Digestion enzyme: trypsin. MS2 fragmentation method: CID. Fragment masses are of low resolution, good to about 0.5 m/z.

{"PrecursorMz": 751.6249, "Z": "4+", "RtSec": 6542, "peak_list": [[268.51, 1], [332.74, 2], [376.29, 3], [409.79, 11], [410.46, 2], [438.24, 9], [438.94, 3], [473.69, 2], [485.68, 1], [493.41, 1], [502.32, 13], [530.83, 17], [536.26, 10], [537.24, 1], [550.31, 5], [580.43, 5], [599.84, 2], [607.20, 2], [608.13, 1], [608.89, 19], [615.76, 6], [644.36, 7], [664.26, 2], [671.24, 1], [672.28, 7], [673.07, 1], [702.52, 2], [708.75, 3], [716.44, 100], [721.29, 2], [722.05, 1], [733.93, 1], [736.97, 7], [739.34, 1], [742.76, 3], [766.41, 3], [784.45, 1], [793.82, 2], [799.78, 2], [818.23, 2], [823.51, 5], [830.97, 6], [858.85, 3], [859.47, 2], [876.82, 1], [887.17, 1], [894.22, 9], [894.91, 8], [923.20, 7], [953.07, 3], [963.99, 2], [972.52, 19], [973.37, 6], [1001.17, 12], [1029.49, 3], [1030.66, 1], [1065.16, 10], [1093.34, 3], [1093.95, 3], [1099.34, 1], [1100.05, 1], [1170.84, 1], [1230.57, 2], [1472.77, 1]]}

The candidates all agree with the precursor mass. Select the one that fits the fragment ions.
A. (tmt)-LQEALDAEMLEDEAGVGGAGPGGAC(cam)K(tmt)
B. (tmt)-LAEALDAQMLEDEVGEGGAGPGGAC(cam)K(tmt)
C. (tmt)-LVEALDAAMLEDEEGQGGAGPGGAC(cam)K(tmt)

A fits best.

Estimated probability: 99%
Identified fragments: 376.29 (y1); 409.79 (y6(2+)); 438.24 (y7(2+)); 473.69 (y8(2+)); 502.32 (y9(2+)); 530.83 (y10(2+)); 536.26 (y2); 537.24 (y2+i); 580.43 (y11(2+)); 607.20 (y3); 608.89 (y12(2+)); 644.36 (y13(2+)); 708.75 (y14(2+)); 830.97 (y16(2+)); 858.85 (b13(2+)); 894.22 (b14(2+)); 923.20 (b15(2+)); 953.07 (y18(2+)); 972.52 (b16(2+)); 1001.17 (b17(2+)); 1029.49 (b18(2+)); 1065.16 (b19(2+))